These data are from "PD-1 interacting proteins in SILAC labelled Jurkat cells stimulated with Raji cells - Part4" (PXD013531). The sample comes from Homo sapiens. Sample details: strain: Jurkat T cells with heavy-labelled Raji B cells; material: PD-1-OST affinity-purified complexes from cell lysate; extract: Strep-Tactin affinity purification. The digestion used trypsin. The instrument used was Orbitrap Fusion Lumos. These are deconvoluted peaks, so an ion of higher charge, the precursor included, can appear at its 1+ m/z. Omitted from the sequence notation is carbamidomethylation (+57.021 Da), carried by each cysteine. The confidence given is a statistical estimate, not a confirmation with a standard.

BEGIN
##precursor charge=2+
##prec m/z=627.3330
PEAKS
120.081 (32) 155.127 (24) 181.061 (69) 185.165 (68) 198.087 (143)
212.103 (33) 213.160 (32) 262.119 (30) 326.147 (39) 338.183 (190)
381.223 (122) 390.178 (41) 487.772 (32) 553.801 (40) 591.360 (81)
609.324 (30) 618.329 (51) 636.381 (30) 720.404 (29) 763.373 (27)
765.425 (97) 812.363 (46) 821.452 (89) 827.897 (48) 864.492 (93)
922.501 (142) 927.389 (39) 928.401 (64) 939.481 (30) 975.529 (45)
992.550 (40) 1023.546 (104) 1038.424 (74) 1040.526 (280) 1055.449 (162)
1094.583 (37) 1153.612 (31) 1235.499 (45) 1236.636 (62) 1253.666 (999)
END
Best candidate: FNQVESDK(+8)LR(+10) (0.85)
PTMs: a heavy SILAC label on K8 and a heavy SILAC label on R10
Elemental formula: C41[13C]12H86N10[15N]6O18
Organism: Homo sapiens
Interpreted peaks: 120.081 [imm(F)]; 262.119 [b2]; 390.178 [b3]; 487.772 [y8-H2O++]; 553.801 [y9++]; 618.329 [prec-H2O++]; 636.381 [y5]; 765.425 [y6]; 864.492 [y7]; 975.529 [y8-NH3]; 992.550 [y8]; 1253.666 [prec]